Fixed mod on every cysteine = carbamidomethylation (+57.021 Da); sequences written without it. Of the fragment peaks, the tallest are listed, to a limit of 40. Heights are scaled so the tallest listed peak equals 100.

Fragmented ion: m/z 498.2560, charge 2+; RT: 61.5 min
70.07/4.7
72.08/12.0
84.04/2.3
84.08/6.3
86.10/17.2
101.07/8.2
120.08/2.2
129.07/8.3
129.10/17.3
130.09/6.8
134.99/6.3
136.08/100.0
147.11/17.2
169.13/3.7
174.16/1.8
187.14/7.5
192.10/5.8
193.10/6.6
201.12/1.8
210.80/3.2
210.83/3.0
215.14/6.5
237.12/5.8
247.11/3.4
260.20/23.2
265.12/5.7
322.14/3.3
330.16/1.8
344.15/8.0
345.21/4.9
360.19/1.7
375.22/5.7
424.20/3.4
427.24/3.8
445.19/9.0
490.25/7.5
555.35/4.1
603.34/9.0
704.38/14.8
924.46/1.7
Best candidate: AGYTLDDIK
Probability: 0.99
Other possibilities: n/a
Molecular formula: C44H70N10O16 | Precursor error: +0.3 ppm | Intensity explained: 81% | Backbone bonds with an ion: 8 of 8 | Precursor neutral mass: 994.497 Da
Ion assignments: Imm-K-NH3 at 84.08, Imm-L/I at 86.10, a(2) at 101.07, b(2) at 129.07, y(1)-H2O at 129.10, y(1)-NH3 at 130.09, Imm-Y at 136.08, y(1) at 147.11, internal TL-CO at 187.14, internal TL at 215.14, internal YT-CO at 237.12, internal YT-H2O at 247.11, y(2) at 260.20, internal YT at 265.12, internal GYT at 322.14, internal TLD at 330.16, internal LDD at 344.15, y(3) at 375.22, internal TLDD at 445.19, y(4) at 490.25, y(5) at 603.34, y(6) at 704.38, y(8) at 924.46

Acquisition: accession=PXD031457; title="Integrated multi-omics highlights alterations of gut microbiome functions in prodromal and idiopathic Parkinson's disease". Conditions of this sample: organism: human gut metagenome; material: feces. The sample was digested using trypsin. Spectra from Q Exactive HF.